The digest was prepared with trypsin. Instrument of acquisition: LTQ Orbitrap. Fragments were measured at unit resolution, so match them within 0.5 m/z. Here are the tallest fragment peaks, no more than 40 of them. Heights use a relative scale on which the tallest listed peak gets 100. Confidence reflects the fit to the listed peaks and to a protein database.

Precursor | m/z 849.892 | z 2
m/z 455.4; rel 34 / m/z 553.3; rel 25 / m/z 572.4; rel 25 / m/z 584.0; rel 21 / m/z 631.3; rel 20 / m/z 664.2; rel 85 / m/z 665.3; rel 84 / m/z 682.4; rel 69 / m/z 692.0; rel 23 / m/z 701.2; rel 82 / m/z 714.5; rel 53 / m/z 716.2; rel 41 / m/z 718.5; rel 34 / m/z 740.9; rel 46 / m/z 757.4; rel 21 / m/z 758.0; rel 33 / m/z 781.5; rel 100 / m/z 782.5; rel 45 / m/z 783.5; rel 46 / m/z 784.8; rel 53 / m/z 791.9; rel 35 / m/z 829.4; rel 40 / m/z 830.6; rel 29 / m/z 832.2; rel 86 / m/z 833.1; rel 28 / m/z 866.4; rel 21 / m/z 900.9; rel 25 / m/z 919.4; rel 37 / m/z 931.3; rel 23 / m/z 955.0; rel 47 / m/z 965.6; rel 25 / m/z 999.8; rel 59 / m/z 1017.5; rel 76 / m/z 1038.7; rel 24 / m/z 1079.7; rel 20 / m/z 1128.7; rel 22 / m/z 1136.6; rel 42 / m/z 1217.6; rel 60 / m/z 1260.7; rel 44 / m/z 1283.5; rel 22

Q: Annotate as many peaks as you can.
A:
- 553.3: y5
- 682.4: y6
- 781.5: y7
- 965.6: y9
- 1079.7: y10
- 1136.6: y11
- 714.5: y14 2+
- 1017.5: b11
- 1217.6: b13
- 455.4: y5-H3PO4
- 1038.7: y11-H3PO4
- 701.2: y15-H3PO4 2+
- 757.4: y16-H3PO4 2+
- 1128.7: b12-H2O
- 782.5: y7 isotope

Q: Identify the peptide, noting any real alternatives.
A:
1. SLAGSM(ox)GNLAVEAS(ph)PAK (prob. 0.99)

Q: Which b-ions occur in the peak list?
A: b11 and b13.

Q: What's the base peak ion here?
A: You are looking at y7 at m/z 781.5, which corresponds to the last 7 residues (VEASPAK), charge 1+.

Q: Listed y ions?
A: y5, y6, y7, y9, y10, y11 and y14.